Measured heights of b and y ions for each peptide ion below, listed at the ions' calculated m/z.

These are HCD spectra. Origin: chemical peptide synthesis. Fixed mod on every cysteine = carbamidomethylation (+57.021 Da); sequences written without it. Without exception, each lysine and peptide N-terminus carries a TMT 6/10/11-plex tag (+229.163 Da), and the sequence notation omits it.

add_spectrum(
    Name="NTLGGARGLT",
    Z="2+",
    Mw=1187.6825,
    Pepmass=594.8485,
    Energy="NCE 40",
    data=[(120.066, 22, "y1"), (233.150, 9, "y2"), (344.213, 79, "b1"), (445.261, 83, "b2"), (446.272, 15, "y4"), (450.267, 83, "b7^2+"), (478.777, 45, "b8^2+"), (517.309, 5, "y5"), (535.319, 24, "b9^2+"), (558.345, 60, "b3"), (574.331, 12, "y6"), (615.366, 53, "b4"), (631.352, 48, "y7"), (672.388, 100, "b5"), (743.425, 72, "b6"), (744.436, 68, "y8"), (845.484, 49, "y9")]
)

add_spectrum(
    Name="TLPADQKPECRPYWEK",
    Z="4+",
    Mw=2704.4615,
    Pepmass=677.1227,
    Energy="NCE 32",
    data=[(444.302, 8, "b2"), (585.659, 8, "b11^3+"), (606.871, 25, "b7^2+"), (634.326, 25, "y7^2+"), (660.357, 100, "y11^3+"), (719.919, 17, "b9^2+"), (727.419, 42, "b5"), (747.374, 17, "y9^2+"), (754.730, 17, "y14^3+"), (951.514, 8, "y5")]
)

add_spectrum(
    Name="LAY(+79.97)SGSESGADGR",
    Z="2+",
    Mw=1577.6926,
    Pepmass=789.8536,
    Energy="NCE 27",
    data=[(175.119, 7, "y1"), (232.140, 100, "y2"), (343.254, 22, "b1"), (347.167, 4, "y3"), (414.291, 8, "b2"), (418.204, 3, "y4"), (475.226, 6, "y5"), (562.258, 20, "y6"), (657.321, 6, "b3"), (691.301, 2, "y7"), (744.353, 3, "b4"), (801.375, 4, "b5"), (835.354, 3, "y9"), (922.386, 4, "y10"), (1017.449, 15, "b7"), (1104.481, 2, "b8"), (1161.503, 3, "b9"), (1165.416, 4, "y11"), (1232.540, 6, "b10"), (1236.453, 15, "y12"), (1347.567, 54, "b11")]
)

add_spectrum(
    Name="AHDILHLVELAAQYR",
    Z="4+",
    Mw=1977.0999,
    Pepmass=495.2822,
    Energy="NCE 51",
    data=[(175.119, 21, "y1"), (219.637, 10, "b2^2+"), (277.150, 27, "b3^2+"), (301.207, 14, "b1"), (333.692, 18, "b4^2+"), (338.182, 11, "y2"), (390.234, 5, "b5^2+"), (438.266, 10, "b2"), (458.764, 11, "b6^2+"), (466.241, 9, "y3"), (515.306, 1, "b7^2+"), (537.278, 15, "y4"), (553.293, 100, "b3"), (608.315, 10, "y5"), (666.377, 52, "b4"), (721.399, 3, "y6"), (779.461, 61, "b5"), (850.442, 2, "y7")]
)

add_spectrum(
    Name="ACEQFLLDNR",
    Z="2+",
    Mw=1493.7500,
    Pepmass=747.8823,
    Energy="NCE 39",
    data=[(175.119, 19, "y1"), (289.162, 100, "y2"), (301.207, 10, "b1"), (404.189, 6, "y3"), (461.238, 10, "b2"), (517.273, 1, "y4"), (590.281, 13, "b3"), (630.357, 2, "y5"), (718.339, 26, "b4"), (777.425, 2, "y6"), (865.408, 20, "b5"), (905.484, 4, "y7"), (978.492, 11, "b6"), (1034.526, 2, "y8"), (1091.576, 2, "b7"), (1194.557, 3, "y9"), (1206.603, 8, "b8"), (1320.646, 2, "b9")]
)

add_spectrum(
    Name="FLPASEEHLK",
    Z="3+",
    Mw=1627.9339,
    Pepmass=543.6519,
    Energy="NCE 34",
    data=[(313.713, 59, "y3^2+"), (376.276, 89, "y1"), (377.239, 12, "b1"), (378.234, 17, "y4^2+"), (442.756, 3, "y5^2+"), (486.272, 10, "y6^2+"), (489.360, 100, "y2"), (490.323, 35, "b2"), (521.790, 1, "y7^2+"), (570.317, 21, "y8^2+"), (570.798, 50, "b8^2+"), (587.375, 2, "b3"), (626.419, 31, "y3"), (626.859, 5, "y9^2+"), (627.340, 7, "b9^2+"), (658.413, 23, "b4"), (745.445, 15, "b5"), (755.461, 9, "y4"), (874.487, 30, "b6"), (884.504, 2, "y5"), (971.536, 3, "y6"), (1003.530, 49, "b7"), (1042.573, 1, "y7"), (1139.626, 3, "y8")]
)

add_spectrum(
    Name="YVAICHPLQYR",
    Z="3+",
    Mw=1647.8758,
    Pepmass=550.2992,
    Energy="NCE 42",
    data=[(175.119, 18, "y1"), (338.182, 8, "y2"), (338.692, 4, "y5^2+"), (393.234, 30, "b1"), (407.222, 1, "y6^2+"), (466.241, 13, "y3"), (487.260, 2, "b6^2+"), (492.302, 46, "b2"), (563.339, 100, "b3"), (579.325, 19, "y4"), (676.378, 74, "y5"), (813.437, 6, "y6"), (836.454, 10, "b5"), (973.467, 3, "y7")]
)

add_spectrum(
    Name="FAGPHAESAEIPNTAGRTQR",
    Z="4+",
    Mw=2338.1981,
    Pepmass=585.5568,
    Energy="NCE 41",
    data=[(175.119, 17, "y1"), (370.208, 21, "b5^2+"), (377.239, 6, "b1"), (405.727, 6, "b6^2+"), (448.276, 11, "b2"), (470.248, 8, "b7^2+"), (500.768, 18, "y9^2+"), (505.297, 100, "b3"), (513.764, 10, "b8^2+"), (557.310, 11, "y10^2+"), (602.350, 14, "b4"), (613.804, 7, "b10^2+"), (700.866, 15, "y13^2+"), (739.409, 4, "b5"), (765.387, 14, "y14^2+"), (800.906, 14, "y15^2+"), (826.418, 5, "b14^2+"), (869.435, 7, "y16^2+"), (939.489, 5, "b7"), (1000.528, 16, "y9")]
)

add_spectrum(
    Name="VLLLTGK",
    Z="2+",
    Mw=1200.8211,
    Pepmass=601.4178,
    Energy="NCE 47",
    data=[(329.239, 100, "b1"), (376.276, 16, "y1"), (433.297, 28, "y2"), (442.323, 81, "b2"), (534.345, 30, "y3"), (555.407, 41, "b3"), (647.429, 16, "y4"), (668.491, 10, "b4"), (760.513, 8, "y5"), (769.539, 2, "b5"), (873.597, 6, "y6")]
)

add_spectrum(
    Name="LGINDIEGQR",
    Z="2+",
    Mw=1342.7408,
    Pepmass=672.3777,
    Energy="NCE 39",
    data=[(175.119, 70, "y1"), (303.178, 6, "y2"), (343.254, 45, "b1"), (360.199, 94, "y3"), (400.276, 41, "b2"), (489.242, 9, "y4"), (513.360, 23, "b3"), (602.326, 87, "y5"), (627.403, 14, "b4"), (717.353, 6, "y6"), (742.430, 100, "b5"), (831.396, 9, "y7"), (855.514, 15, "b6"), (944.480, 4, "y8"), (984.556, 19, "b7"), (1001.501, 30, "y9"), (1041.578, 6, "b8")]
)

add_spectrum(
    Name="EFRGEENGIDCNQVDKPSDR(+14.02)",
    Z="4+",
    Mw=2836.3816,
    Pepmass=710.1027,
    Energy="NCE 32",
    data=[(189.135, 51, "y1"), (331.695, 6, "b3^2+"), (359.213, 8, "b1"), (423.256, 100, "y5^2+"), (424.727, 8, "b5^2+"), (480.769, 7, "y6^2+"), (488.246, 16, "y4"), (489.248, 22, "b6^2+"), (530.303, 5, "y7^2+"), (546.270, 6, "b7^2+"), (574.780, 8, "b8^2+"), (594.333, 4, "y8^2+"), (631.322, 10, "b9^2+"), (688.836, 55, "b10^2+"), (731.370, 33, "y10^2+"), (768.851, 7, "b11^2+"), (784.055, 21, "b16^3+"), (788.883, 16, "y11^2+"), (825.873, 7, "b12^2+"), (827.066, 8, "y19^3+"), (845.504, 4, "y5"), (873.936, 4, "y13^2+"), (883.759, 42, "b19^3+"), (889.902, 8, "b13^2+"), (930.957, 8, "y14^2+"), (996.950, 47, "b15^2+")]
)

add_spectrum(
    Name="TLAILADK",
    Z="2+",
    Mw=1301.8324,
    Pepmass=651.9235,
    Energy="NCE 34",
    data=[(331.218, 41, "b1"), (376.276, 100, "y1"), (444.302, 35, "b2"), (491.303, 22, "y2"), (515.339, 65, "b3"), (562.340, 39, "y3"), (628.423, 53, "b4"), (675.424, 50, "y4"), (741.507, 29, "b5"), (788.508, 25, "y5"), (812.544, 14, "b6"), (859.545, 22, "y6"), (927.571, 33, "b7"), (972.629, 19, "y7")]
)

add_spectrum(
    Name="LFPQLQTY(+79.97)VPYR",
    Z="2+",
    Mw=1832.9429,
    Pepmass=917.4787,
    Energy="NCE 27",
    data=[(175.119, 16, "y1"), (338.182, 2, "y2"), (343.254, 61, "b1"), (435.235, 32, "y3"), (490.323, 100, "b2"), (534.303, 4, "y4"), (587.375, 2, "b3"), (672.821, 4, "y10^2+"), (715.434, 8, "b4"), (746.355, 8, "y11^2+"), (777.333, 3, "y5"), (828.518, 7, "b5"), (956.577, 7, "b6"), (1006.439, 4, "y7"), (1057.624, 2, "b7"), (1119.523, 5, "y8"), (1300.654, 3, "b8"), (1344.635, 34, "y10"), (1399.722, 10, "b9"), (1491.703, 12, "y11"), (1659.839, 3, "b11")]
)

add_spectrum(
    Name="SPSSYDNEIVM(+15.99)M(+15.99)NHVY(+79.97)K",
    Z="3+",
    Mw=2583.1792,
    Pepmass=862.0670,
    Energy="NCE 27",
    data=[(317.202, 100, "b1"), (376.276, 39, "y1"), (428.220, 77, "y4^2+"), (485.241, 33, "y5^2+"), (558.759, 44, "y6^2+"), (619.305, 55, "y2"), (632.277, 77, "y7^2+"), (681.811, 36, "y8^2+"), (718.374, 67, "y3"), (738.353, 20, "y9^2+"), (855.433, 18, "y4"), (859.896, 43, "y11^2+"), (866.409, 64, "b6"), (933.914, 45, "b14^2+"), (969.476, 19, "y5"), (983.448, 36, "b15^2+"), (1109.495, 33, "b8"), (1134.499, 59, "y16^2+"), (1222.579, 27, "b9"), (1321.647, 28, "b10")]
)